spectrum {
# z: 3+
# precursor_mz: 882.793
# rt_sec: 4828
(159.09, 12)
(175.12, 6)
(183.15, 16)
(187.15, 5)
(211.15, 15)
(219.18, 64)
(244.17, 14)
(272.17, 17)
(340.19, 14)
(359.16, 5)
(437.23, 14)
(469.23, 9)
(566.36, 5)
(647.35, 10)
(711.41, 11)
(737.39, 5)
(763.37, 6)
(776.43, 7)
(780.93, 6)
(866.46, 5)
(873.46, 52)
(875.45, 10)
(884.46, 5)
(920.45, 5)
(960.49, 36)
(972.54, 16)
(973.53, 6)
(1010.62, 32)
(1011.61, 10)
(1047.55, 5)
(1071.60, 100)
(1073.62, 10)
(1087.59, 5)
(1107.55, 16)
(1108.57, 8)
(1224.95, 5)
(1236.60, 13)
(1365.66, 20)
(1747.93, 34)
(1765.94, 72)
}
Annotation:
175.12  y1 +R
272.17  y2 +P
647.35  y5 +FVE
873.46  y7 +PE
437.23  y7(2+)
960.49  y8 +S
1107.55  y9 +F
1236.60  y10 +E
1365.66  y11 +E
972.54  b8
1071.60  b9 +V
340.19  internal PIE
469.23  internal PIEE
Proposed sequence: FFLH(+57.02)GVTLVPIEEFSPEFVEPR 25%; else (+57.02)-FFLHGVTLVPIEEFSPEFVEPR 10%; else none of these 65%
Same sequence; the site is what is uncertain.

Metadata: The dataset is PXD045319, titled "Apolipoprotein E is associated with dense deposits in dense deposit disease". Taxonomy: Homo sapiens. Sample conditions: material: laser-microdissected glomeruli (FFPE kidney biopsy); clinical group: C3 glomerulonephritis. Proteins were proteolysed with trypsin.